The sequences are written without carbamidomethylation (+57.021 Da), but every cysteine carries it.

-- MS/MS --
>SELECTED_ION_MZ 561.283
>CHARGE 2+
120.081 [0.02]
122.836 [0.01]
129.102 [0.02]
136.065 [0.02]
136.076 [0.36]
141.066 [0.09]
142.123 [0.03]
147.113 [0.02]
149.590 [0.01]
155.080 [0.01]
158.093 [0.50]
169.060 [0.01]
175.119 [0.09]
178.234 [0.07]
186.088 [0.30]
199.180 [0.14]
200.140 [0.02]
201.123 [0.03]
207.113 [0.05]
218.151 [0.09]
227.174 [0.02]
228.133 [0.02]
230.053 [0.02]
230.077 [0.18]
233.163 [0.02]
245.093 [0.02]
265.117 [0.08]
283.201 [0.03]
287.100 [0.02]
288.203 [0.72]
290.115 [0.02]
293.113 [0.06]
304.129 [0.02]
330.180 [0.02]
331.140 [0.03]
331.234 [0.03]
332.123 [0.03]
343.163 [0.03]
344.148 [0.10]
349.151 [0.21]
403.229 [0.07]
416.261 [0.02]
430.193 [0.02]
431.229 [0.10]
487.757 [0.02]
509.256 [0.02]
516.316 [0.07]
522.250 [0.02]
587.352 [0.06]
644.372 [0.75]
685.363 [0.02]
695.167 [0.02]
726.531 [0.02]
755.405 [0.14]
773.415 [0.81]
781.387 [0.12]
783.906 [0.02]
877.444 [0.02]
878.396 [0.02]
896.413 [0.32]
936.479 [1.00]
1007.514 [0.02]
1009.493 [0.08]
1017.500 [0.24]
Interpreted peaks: 175.119: y1 +R; 288.203: y2 +I; 403.229: y3 +D; 516.316: y4 +L; 587.352: y5 +A; 644.372: y6 +G; 773.415: y7 +E; 936.479: y8 +Y; 1007.514: y9 +A; 186.088: b2 +NA; 349.151: b3 +Y; 755.405: y7-H2O; 169.060: b2-NH3; 331.140: b3-H2O; 332.123: b3-NH3; 158.093: a2; 265.117: internal-YE-CO; 293.113: internal-YE; 136.076: Imm-Y
Likeliest peptide: NAYEGALDIR
Estimated confidence: very strong, 99%
PTMs: none
Molecular formula: C48H76N14O17
Matched intensity: 70%
Bonds covered: 9 of 9
Protein's organism: Trichoplusia ni

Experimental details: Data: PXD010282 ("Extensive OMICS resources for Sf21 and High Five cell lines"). Organisms in this study: Spodoptera frugiperda and Trichoplusia ni. Enzyme: trypsin. Where isotope peaks gave a fragment's charge, it was converted to its singly charged m/z.